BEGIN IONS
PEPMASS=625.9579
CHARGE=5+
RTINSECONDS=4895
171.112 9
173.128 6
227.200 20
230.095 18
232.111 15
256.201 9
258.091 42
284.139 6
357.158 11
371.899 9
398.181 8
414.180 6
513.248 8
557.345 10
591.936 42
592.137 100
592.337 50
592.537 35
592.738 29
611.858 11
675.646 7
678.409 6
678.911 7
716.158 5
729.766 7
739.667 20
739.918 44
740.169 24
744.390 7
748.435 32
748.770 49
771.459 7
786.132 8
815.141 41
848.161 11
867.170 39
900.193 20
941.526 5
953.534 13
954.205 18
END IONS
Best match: AVPC(+57.02)VGVSIGVERIFSVLEARAAASGLKLR
Estimated confidence: 90%
Calculated monoisotopic mass: 3124.7543 Da; Share of listed intensity explained: 63%; Cleavages seen: 11 of 29; Species: Drosophila melanogaster; Order taken from the database: A1-V2, G10-F15, S16-V17, L18-E19, A20-R30
Matched peaks: [(557.345, "y11^2"), (371.899, "y11^3"), (678.409, "y13^2"), (771.459, "y15^2"), (748.435, "y21^3"), (786.132, "y22^3"), (815.141, "y23^3"), (848.161, "y24^3"), (867.170, "y25^3"), (900.193, "y26^3"), (953.534, "y27^3"), (591.936, "y28^5"), (171.112, "b2"), (357.158, "internal-VPC(+57.02)"), (414.180, "internal-PC(+57.02)VG"), (513.248, "internal-PC(+57.02)VGV"), (592.137, "y28^5+i"), (592.337, "y28^5+2i"), (592.537, "y28^5+3i"), (678.911, "y13^2+i"), (748.770, "y21^3+i")]

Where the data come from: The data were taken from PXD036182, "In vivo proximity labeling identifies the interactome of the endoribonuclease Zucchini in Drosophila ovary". Source organism: Drosophila melanogaster. The sample: material: ovary; extract: streptavidin-enriched biotinylated peptides. Protein digestion was performed with trypsin. Fragmentation by HCD; spectra measured on Orbitrap Eclipse.